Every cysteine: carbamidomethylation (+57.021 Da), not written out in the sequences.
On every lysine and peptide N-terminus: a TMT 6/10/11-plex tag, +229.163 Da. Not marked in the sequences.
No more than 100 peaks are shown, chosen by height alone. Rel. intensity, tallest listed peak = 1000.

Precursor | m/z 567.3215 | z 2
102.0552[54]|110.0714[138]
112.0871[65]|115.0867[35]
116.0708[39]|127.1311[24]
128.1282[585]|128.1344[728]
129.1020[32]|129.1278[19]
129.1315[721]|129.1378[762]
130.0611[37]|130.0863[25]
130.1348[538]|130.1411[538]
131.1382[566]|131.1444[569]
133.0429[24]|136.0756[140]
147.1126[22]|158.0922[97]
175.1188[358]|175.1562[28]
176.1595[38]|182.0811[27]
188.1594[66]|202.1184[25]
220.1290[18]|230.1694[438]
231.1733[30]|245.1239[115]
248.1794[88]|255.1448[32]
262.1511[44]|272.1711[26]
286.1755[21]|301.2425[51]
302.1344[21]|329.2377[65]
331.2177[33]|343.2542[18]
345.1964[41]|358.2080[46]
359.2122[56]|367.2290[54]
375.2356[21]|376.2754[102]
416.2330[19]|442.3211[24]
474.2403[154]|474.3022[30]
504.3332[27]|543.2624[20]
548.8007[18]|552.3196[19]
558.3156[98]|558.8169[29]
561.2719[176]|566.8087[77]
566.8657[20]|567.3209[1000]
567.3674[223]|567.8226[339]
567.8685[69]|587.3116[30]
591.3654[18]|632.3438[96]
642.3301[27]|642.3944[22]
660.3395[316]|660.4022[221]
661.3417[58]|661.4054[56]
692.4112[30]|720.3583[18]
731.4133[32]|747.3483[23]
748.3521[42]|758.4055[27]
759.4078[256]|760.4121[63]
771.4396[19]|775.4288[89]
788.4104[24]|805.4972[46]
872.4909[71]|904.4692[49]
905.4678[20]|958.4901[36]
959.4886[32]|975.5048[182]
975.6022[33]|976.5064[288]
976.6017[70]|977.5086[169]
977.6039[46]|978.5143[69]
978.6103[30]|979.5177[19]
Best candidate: EDSVVLSR (0.99)
Modifications: only the fixed ones
Chemical formula: C45[13C]4H85N12[15N]O17
Error: -0.6 ppm
Backbone bonds with an ion: 7 of 7
Source protein: Up-regulator of cell proliferation (URGCP, Q8TCY9)
Protein positions: 252-259
Taxon: Homo sapiens
Fragment matches:
102.0552 → immonium E
112.0871 → immonium R-NH3
127.1311 → reporter ion
128.1282 → reporter ion
128.1344 → reporter ion
129.1278 → reporter ion
129.1315 → reporter ion
129.1378 → reporter ion
130.1348 → reporter ion
130.1411 → reporter ion
131.1382 → reporter ion
131.1444 → reporter ion
158.0922 → y1-NH3
175.1188 → y1
230.1694 → tag ion
231.1733 → tag ion 13C
245.1239 → y2-NH3
262.1511 → y2
286.1755 → internal-SVV
302.1344 → internal-DSV
331.2177 → a1
358.2080 → y3-NH3
359.2122 → b1
375.2356 → y3
474.2403 → b2
474.3022 → y4
543.2624 → b3-H2O
558.3156 → precursor-H2O++
558.8169 → precursor-H2O++ 13C
561.2719 → b3
567.3209 → precursor++
567.8226 → precursor++ 13C
632.3438 → a4
642.3301 → b4-H2O
642.3944 → y6-H2O
660.3395 → b4
660.4022 → y6
661.3417 → b4 13C
661.4054 → y6 13C
731.4133 → a5
758.4055 → y7-NH3
759.4078 → b5
760.4121 → b5 13C
775.4288 → y7
872.4909 → b6

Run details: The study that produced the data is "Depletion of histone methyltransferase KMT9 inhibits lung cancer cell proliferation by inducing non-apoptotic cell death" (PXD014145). Material from Homo sapiens was analysed. Recorded for this sample: strain: A549; material: cells; time: 3 days after transfection; medium: DMEM with 10% fetal calf serum; mixed conditions: siControl and siKMT9alpha knock-down, 4 replicates each. enzyme=trypsin. Acquired on Q Exactive with HCD.